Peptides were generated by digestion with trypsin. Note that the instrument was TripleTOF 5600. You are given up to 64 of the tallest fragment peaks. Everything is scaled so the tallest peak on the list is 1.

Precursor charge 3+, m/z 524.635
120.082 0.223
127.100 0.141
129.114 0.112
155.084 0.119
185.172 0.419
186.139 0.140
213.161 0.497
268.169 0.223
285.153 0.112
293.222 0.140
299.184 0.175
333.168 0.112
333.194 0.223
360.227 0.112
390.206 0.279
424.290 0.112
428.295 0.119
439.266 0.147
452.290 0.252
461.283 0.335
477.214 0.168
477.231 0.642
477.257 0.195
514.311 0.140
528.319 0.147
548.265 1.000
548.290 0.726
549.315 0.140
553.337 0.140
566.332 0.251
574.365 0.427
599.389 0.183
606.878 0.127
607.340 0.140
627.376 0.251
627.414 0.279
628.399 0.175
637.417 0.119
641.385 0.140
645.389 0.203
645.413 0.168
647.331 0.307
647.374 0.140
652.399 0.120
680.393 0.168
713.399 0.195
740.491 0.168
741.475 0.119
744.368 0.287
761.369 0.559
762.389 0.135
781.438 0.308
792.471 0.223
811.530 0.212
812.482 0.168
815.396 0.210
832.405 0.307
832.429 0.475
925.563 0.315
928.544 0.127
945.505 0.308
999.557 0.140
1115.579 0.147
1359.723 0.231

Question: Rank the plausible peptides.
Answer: {"VLFPGLLANVASGGEK": 0.99}

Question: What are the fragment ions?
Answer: immonium F (120.082) | PG internal (155.084) | a2 (185.172) | b2 (213.161) | PGL internal (268.169) | ANV internal (285.153) | y3 (333.168) | b3 (360.227) | y4 (390.206) | b4-H2O (439.266) | PGLLA internal (452.290) | y5 (477.231) | b5 (514.311) | y6 (548.265) | y12-H2O++ (549.315) | PGLLAN internal (566.332) | a6 (599.389) | b6 (627.376) | y7 (647.331) | y14++ (680.393) | b7 (740.491) | y8-NH3 (744.368) | y8 (761.369) | b8 (811.530) | y9-NH3 (815.396) | y9 (832.405) | b9 (925.563) | y10 (945.505) | y12 (1115.579) | y14 (1359.723)
Probable co-eluting peptide: DVKPIVEFALSQVK, 3+, precursor 524.97. Ions: b5 (553.337) | y6 (645.389) | b6 (652.399) | b7 (781.438) | y7 (792.471) | b9 (999.557)